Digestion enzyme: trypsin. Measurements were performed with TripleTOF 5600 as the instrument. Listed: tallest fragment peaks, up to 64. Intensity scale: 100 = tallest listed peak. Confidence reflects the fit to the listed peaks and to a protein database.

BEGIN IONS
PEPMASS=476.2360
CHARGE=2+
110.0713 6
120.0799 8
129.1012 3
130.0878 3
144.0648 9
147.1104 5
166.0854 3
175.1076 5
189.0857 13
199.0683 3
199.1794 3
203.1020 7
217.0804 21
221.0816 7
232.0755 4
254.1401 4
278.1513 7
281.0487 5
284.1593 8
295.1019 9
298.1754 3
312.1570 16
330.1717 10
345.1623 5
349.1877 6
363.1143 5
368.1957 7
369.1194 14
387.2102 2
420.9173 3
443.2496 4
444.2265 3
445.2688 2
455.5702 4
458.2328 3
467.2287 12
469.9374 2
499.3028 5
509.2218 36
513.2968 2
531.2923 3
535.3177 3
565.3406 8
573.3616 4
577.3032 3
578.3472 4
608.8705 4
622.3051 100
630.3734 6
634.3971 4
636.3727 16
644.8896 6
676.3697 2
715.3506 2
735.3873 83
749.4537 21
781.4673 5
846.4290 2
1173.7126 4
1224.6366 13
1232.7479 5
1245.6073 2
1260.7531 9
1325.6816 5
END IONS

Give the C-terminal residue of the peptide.
K, that is, lysine.

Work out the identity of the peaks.
| m/z | ion |
|---|---|
| 129.10 | y1-H2O |
| 130.09 | y1-NH3 |
| 147.11 | y1 |
| 189.09 | a2 |
| 199.07 | b2-H2O |
| 217.08 | b2 |
| 232.08 | int C(+57.02)A |
| 278.15 | y2 |
| 312.16 | b3-H2O |
| 330.17 | b3 |
| 349.19 | y3 |
| 363.11 | int C(+57.02)AM |
| 368.20 | y6++ |
| 443.25 | b4 |
| 467.23 | parent-H2O++ |
| 509.22 | y4 |
| 622.31 | y5 |
| 735.39 | y6 |

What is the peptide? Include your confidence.
DTIIC(+57.02)AMK (99%)

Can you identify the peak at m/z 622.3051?
The peak at m/z 622.3051 is the ion y5, which here means the last 5 residues (ICAMK), charge 1+.